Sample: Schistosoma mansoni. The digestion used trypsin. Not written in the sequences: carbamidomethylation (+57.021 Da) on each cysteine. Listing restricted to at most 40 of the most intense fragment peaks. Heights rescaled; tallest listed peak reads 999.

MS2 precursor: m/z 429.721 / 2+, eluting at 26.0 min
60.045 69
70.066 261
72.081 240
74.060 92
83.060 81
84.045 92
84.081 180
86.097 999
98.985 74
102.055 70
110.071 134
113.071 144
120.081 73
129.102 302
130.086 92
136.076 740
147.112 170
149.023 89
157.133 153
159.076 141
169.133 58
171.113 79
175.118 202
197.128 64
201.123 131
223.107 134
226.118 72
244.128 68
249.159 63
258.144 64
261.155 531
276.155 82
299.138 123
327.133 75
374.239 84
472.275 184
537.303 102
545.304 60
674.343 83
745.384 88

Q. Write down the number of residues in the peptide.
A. 7 residues in total.

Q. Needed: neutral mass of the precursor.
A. Computed: 857.427 Da. Method: (m/z − 1.00728) × 2.

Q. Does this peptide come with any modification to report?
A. No, none to report.

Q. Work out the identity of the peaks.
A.
- Imm-S, 60.045
- Imm-K-NH3, 84.081
- Imm-L/I, 86.097
- y1-H2O, 129.102
- y1-NH3, 130.086
- Imm-Y, 136.076
- y1, 147.112
- b2, 159.076
- y2-NH3, 244.128
- y2, 261.155
- int YY-CO, 299.138
- int YY, 327.133
- y3, 374.239
- y4, 537.303

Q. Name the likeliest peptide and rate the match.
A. ASYYLNK, probability 99%